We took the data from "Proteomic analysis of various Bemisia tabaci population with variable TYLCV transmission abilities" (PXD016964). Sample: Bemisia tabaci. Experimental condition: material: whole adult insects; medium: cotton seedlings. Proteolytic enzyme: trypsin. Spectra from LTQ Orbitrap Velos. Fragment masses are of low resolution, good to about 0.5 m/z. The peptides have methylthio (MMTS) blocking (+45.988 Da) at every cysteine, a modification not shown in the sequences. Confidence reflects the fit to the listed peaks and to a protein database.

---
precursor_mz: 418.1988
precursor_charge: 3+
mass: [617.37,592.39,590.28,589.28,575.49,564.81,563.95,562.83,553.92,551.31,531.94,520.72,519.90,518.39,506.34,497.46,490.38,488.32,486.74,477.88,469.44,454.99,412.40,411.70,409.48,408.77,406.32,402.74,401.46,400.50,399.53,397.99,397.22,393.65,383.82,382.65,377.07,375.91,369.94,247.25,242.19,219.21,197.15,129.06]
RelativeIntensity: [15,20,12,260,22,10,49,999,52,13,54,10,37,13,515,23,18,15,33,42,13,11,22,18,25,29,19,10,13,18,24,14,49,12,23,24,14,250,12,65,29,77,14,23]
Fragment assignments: 477.88 y8 2+ | 506.34 y9 2+ +G | 562.83 y10 2+ +L | 375.91 y10 3+ | 242.19 b3 +GAL | 589.28 y11-H2O 2+
Top candidate: GALGSTCVSHFK (0.99)
Mods: only the fixed ones | Formula: C53H85N15O16S2 | Mass error: +0.4 ppm | Explained intensity: 69% | Bond coverage: 3 of 11 | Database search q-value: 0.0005 | Organism: Bemisia tabaci | Neutral mass: 1251.575 Da | Order not fixed by the main ion series: G1-A2, S5-K12